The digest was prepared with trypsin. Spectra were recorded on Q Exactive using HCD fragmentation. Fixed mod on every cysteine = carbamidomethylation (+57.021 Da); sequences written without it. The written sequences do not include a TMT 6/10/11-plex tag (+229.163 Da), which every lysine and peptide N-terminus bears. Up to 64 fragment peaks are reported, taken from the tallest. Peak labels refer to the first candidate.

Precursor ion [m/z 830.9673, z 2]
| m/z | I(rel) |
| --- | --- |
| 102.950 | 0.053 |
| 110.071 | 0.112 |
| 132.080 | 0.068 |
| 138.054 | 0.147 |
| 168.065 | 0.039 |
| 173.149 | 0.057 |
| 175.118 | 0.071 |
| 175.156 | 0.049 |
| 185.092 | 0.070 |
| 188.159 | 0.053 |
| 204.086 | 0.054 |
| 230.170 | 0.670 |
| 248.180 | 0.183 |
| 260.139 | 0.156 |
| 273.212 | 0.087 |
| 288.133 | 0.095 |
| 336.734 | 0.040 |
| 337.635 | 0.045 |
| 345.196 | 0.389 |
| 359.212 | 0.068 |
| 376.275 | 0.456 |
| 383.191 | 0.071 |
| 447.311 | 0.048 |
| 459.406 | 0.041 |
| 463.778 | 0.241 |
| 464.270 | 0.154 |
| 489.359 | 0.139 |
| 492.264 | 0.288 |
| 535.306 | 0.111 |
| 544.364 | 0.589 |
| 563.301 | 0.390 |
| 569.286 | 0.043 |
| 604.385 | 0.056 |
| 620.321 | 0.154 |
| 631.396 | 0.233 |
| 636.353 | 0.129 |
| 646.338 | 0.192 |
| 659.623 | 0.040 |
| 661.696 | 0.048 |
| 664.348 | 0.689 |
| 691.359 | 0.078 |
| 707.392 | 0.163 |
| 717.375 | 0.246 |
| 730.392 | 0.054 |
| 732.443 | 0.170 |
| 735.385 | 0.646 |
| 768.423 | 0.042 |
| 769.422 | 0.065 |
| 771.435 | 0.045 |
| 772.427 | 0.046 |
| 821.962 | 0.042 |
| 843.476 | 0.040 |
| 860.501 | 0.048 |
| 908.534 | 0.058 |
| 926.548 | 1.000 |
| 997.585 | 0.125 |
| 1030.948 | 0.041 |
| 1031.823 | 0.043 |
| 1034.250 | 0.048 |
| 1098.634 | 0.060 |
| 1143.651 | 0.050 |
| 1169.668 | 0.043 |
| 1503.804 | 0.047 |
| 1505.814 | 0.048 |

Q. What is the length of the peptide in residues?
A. It contains 12 residues.

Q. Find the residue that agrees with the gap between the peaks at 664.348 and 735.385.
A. The gap is 71.037, which matches alanine (A), residue mass 71.037.

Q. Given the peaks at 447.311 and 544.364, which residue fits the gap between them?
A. With a residue mass of 97.053, proline (P) matches the gap of 97.053.

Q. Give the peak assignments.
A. 376.275 y1+, 447.311 y2+, 544.364 y3+, 631.396 y4+, 732.443 y5+, 926.548 y7+, 463.778 y7++, 997.585 y8+, 1098.634 y9+, 1169.668 y10+, 345.196 b1+, 492.264 b2+, 563.301 b3+, 664.348 b4+, 735.385 b5+, 908.534 y7-H2O+, 646.338 b4-H2O+, 717.375 b5-H2O+, 464.270 a2+, 535.306 a3+, 636.353 a4+, 707.392 a5+, 821.962 parent-H2O++, 185.092 internal SP, 383.191 internal PPTS, 230.170 cleaved tag

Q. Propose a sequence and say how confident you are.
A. DFATAPPTSPAK - 99%

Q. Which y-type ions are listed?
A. y1, y2, y3, y4, y5, y7, y8, y9 and y10.

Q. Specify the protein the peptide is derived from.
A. Autophagy-related protein 2 homolog B (Atg2b, Q80XK6), residues 1563 to 1574.

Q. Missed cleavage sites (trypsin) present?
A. The peptide contains none.

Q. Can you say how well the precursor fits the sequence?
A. Calculation gives m/z 830.9692, hence an error of -2.2 ppm.